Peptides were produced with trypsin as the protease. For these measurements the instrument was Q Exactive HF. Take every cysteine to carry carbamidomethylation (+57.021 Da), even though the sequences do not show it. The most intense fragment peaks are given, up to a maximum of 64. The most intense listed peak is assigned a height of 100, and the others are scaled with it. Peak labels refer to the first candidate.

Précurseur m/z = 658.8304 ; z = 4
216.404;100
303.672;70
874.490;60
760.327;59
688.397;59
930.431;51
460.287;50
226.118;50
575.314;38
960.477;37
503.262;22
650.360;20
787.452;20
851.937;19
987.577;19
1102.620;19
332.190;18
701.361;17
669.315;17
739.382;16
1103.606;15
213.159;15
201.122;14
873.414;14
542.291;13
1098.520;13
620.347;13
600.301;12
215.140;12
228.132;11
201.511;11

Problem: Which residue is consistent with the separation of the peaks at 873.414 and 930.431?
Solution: The observed gap, 57.017, agrees with the residue mass of glycine (G), 57.021.

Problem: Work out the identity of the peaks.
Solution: 332.190 [y3], 460.287 [y4], 575.314 [y5], 688.397 [y6], 787.452 [y7], 874.490 [y8], 987.577 [y9], 1102.620 [y10], 739.382 [y14^2+], 851.937 [y16^2+], 600.301 [b6], 760.327 [b7], 873.414 [b8], 930.431 [b9], 201.122 [internal LS], 213.159 [internal VI], 226.118 [internal PQ]

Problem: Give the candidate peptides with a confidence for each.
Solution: AGDKLDCLGPQGNGFDLSVIDKGQK
Probability: 0.99

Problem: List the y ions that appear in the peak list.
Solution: y3, y4, y5, y6, y7, y8, y9, y10, y14 and y16.

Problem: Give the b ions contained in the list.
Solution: b6, b7, b8 and b9.